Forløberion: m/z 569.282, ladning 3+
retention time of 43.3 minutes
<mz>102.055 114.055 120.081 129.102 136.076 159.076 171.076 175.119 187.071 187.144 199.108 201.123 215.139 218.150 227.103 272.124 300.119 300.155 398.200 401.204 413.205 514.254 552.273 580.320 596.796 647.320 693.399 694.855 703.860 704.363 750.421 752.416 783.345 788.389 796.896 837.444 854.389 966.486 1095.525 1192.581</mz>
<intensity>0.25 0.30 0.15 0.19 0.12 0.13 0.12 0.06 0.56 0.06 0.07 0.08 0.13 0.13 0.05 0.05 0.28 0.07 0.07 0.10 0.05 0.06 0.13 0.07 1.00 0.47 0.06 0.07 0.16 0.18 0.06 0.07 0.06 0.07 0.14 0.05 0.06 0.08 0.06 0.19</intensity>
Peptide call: [Acetyl]-AGELTPEEEAQYKKA (confidence 0.99)
Modified residues: acetylation on the N-terminus; Formula: C74H116N18O28; Share of listed intensity explained: 84%
Peak annotations: {"immonium E": 102.055, "b1": 114.055, "immonium Y": 136.076, "GE-CO internal": 159.076, "b2": 171.076, "GE internal": 187.071, "LT-CO internal": 187.144, "TP internal": 199.108, "y2-NH3": 201.123, "LT internal": 215.139, "y2": 218.150, "PE internal": 227.103, "a3": 272.124, "b3": 300.119, "GEL internal": 300.155, "GELT internal": 401.204, "b4": 413.205, "b5": 514.254, "y10++": 596.796, "y11++": 647.320, "y12-H2O++": 694.855, "y12++": 703.860, "y12++ 13C": 704.363, "y14-NH3++": 788.389, "y14++": 796.896, "y7": 837.444, "y8": 966.486, "y9": 1095.525, "y10": 1192.581}

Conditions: The material is from Homo sapiens. The sample: extract: K-GG peptide immunoprecipitation; dose: 5 mg protein input. Fragmentation was carried out by HCD.